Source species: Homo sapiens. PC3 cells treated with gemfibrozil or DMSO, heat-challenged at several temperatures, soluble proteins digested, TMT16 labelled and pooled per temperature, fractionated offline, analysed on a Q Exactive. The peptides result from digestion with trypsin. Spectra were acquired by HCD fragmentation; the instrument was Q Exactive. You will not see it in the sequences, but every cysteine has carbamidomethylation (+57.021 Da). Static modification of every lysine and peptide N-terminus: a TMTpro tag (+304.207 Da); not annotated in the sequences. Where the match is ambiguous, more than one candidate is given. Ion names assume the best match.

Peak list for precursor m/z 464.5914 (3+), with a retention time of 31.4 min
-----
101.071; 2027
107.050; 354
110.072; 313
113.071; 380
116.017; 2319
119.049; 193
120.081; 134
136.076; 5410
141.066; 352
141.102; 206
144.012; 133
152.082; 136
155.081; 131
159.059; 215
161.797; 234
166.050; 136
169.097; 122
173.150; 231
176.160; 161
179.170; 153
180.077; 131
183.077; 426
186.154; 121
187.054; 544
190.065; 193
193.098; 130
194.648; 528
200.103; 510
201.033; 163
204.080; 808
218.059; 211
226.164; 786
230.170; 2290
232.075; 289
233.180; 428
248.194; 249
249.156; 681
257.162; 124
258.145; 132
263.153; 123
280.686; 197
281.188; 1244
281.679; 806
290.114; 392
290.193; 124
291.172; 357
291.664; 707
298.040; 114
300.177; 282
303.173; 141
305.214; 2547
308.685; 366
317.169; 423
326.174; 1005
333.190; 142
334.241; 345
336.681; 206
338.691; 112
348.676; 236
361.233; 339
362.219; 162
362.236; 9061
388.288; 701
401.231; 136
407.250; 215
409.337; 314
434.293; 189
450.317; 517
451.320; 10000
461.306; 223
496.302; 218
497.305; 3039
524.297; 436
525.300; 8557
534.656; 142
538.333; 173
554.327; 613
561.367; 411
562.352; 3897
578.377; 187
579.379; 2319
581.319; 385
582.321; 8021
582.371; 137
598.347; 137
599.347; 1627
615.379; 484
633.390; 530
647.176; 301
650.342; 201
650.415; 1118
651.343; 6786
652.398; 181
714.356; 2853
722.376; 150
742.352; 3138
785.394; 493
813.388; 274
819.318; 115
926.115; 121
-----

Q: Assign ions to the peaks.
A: y1 +K (451.320) | y1 2+ (226.164) | y2 +Q (579.379) | y2 2+ (290.193) | y3 +A (650.415) | b1 +G (362.236) | b2 +Y (525.300) | b3 +G (582.321) | b4 +C (742.352) | b5 +A (813.388) | y1-NH3 (434.293) | y2-H2O (561.367) | y2-NH3 (562.352) | y2-NH3 2+ (281.679) | y3-NH3 (633.390) | a1 (334.241) | a2 (497.305) | a3 (554.327) | a4 (714.356) | a5 (785.394) | internal GC-CO (190.065) | internal AQ (200.103) | internal CA-CO (204.080) | internal GC (218.059) | internal CA (232.075) | Imm-Q (101.071) | Imm-Y (136.076) | whole tag (305.214)

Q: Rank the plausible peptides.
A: GYGCAQK, 98%